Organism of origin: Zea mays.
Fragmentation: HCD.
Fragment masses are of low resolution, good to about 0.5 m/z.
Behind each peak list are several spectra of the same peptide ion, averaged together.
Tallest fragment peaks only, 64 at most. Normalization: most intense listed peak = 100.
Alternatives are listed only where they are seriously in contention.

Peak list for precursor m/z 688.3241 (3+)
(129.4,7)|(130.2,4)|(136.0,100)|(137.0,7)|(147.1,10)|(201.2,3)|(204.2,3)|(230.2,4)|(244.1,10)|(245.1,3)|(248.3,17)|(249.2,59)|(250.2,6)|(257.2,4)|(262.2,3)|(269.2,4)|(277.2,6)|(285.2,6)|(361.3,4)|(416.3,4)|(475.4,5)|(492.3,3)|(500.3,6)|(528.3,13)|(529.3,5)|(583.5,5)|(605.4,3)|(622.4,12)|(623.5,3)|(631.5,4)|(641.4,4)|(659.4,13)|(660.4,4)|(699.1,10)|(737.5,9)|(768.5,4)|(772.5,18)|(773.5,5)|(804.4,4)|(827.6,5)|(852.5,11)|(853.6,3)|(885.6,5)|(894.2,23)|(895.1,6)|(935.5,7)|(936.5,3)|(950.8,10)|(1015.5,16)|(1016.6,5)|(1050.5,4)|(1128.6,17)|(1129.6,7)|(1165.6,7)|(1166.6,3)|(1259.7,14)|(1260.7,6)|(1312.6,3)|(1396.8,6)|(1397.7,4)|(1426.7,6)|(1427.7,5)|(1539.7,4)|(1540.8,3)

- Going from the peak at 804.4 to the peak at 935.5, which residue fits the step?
  They sit 131.1 apart, and that matches methionine (M) (residue mass 131.0).

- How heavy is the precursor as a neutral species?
  It is 2061.950 Da, since (m/z − 1.00728) × 3 gives that value.

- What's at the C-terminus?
  K = lysine.

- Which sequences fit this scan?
  - YIDQFHMLYDDFNITK 0.99

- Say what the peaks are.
  y1 +K 147.1
y2 +T 248.3
y3 +I 361.3
y4 +N 475.4
y5 +F 622.4
y6 +D 737.5
y7 +D 852.5
y8 +Y 1015.5
y9 +L 1128.6
y10 +M 1259.7
y11 +H 1396.8
y11^2 699.1
y12^2 +F 772.5
y14^2 +DQ 894.2
y15^2 +I 950.8
b2 +YI 277.2
b6 804.4
b7 +M 935.5
y1-NH3 130.2
y2-H2O 230.2
y13-H2O^2 827.6
a2 249.2
a4 492.3
Imm-Y 136.0
y5 M+1 623.5
y7 M+1 853.6
b7 M+1 936.5
y8 M+1 1016.6
y9 M+1 1129.6
y10 M+1 1260.7
y11 M+1 1397.7

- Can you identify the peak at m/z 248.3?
  The annotation at m/z 248.3 is y2, which stands for the last 2 residues (TK), charge 1+.

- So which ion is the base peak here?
  m/z 136.0 corresponds to Imm-Y, i.e. the immonium ion of tyrosine.

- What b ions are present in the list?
  b2, b6 and b7.